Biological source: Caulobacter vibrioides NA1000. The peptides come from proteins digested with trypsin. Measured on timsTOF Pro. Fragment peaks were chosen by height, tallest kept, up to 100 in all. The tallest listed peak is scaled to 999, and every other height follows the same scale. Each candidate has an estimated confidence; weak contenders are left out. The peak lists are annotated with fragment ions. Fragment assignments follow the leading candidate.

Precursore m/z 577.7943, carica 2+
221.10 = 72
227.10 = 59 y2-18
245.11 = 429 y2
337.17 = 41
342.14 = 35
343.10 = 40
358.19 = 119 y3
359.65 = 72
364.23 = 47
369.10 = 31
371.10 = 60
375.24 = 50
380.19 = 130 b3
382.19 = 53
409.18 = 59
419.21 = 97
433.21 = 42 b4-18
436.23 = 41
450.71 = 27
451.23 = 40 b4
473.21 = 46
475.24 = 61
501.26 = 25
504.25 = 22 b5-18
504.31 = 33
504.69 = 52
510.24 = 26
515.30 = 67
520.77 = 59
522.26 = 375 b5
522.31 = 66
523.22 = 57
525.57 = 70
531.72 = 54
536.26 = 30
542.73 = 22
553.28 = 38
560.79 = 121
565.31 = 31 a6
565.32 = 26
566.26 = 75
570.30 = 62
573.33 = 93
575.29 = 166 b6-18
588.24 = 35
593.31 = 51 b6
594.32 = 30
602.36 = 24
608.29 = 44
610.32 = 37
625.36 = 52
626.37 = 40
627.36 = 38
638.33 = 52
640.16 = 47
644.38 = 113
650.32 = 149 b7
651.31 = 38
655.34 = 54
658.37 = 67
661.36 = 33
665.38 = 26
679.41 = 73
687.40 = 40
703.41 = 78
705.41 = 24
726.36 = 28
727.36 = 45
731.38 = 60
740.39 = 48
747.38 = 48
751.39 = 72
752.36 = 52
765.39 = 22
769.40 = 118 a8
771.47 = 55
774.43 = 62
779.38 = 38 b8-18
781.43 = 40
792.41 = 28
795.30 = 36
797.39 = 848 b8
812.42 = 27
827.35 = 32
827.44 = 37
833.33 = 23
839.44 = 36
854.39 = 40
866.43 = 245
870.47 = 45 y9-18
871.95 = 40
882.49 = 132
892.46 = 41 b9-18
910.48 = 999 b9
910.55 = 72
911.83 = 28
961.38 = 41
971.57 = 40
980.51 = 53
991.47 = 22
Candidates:
1) EHLAAAGFLPE [confident, 99%]
Cleavages seen: 7 of 10
Protein: Glycine--tRNA ligase beta subunit (glyS, A0A0H3C804)
Location: 31-41
Organism: Caulobacter vibrioides
Neutral mass: 1153.574 Da
Residues whose order the peaks leave open: E1-L3, P10-E11